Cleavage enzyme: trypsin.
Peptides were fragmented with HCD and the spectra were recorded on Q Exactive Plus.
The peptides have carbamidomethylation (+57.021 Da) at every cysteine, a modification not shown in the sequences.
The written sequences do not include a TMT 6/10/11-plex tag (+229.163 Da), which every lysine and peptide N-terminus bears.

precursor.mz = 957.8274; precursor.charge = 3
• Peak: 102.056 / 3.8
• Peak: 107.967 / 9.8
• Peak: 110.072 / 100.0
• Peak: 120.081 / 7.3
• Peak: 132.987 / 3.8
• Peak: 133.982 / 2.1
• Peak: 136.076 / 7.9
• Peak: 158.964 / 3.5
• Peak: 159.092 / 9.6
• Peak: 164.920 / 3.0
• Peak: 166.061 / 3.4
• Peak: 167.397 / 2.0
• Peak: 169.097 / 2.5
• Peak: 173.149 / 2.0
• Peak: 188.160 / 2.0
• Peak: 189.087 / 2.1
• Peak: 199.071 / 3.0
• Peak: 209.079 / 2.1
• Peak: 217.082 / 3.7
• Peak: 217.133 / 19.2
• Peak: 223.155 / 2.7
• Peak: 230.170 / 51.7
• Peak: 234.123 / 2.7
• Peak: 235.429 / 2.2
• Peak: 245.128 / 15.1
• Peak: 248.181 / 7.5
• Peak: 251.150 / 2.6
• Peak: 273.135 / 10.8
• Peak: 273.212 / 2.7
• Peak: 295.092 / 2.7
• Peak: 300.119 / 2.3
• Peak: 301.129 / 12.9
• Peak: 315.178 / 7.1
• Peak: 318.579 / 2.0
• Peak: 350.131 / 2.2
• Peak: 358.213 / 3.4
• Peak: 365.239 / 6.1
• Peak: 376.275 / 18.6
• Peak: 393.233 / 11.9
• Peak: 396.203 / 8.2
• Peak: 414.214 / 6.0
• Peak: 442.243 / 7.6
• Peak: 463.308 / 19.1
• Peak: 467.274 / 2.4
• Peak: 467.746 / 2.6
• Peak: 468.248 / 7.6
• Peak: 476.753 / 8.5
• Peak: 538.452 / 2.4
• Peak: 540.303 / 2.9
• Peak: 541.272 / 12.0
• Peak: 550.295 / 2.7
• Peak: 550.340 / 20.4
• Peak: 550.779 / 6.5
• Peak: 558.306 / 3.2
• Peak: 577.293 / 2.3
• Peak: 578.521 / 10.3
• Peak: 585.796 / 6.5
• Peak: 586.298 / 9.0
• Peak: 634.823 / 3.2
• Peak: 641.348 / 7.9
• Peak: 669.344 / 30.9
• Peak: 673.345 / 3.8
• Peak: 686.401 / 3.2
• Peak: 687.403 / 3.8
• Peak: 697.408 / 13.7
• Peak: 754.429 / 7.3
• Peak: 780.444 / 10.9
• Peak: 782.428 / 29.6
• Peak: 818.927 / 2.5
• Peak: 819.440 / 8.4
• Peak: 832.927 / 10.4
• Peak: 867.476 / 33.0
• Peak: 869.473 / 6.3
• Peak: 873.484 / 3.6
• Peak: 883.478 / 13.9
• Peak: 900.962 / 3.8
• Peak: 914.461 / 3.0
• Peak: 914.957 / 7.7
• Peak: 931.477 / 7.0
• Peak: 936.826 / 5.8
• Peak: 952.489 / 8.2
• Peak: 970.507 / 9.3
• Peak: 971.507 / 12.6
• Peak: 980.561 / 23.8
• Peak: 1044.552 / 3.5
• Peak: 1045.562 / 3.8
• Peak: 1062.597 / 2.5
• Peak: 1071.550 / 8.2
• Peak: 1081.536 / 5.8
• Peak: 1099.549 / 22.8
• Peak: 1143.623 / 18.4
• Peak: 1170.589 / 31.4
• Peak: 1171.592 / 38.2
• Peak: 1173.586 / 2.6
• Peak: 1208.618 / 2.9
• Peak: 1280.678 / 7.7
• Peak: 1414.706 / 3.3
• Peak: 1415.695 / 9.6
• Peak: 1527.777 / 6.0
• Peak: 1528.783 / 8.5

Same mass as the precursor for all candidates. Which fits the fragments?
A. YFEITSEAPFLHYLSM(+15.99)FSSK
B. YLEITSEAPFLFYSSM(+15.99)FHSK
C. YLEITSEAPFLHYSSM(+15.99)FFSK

A.

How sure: firm
Peaks accounted for: 376.275 is y1, 463.308 is y2, 550.340 is y3, 697.408 is y4, 931.477 is y6, 1044.552 is y7, 393.233 is b1, 540.303 is b2, 669.344 is b3, 782.428 is b4, 883.478 is b5, 970.507 is b6, 1099.549 is b7, 1170.589 is b8, 1414.706 is b10, 832.927 is b12(2+), 914.461 is b13(2+), 780.444 is y5-CH4SO, 414.214 is y5-NH3(2+), 867.476 is y6-CH4SO, 980.561 is y7-CH4SO, 1143.623 is y8-CH4SO, 1280.678 is y9-CH4SO, 952.489 is b6-H2O, 1081.536 is b7-H2O, 365.239 is a1, 641.348 is a3, 754.429 is a4, 1071.550 is a7, 169.097 is int. AP, 189.087 is int. TS, 199.071 is int. SE-H2O, 217.082 is int. SE, 217.133 is int. PF-CO, 223.155 is int. LH-CO, 245.128 is int. PF, 251.150 is int. LH, 273.135 is int. HY-CO, 301.129 is int. HY, 358.213 is int. PFL, 102.056 is immonium E, 110.072 is immonium H, 120.081 is immonium F, 136.076 is immonium Y, 230.170 is cleaved tag, 1045.562 is y7 M+1, 1171.592 is b8 M+1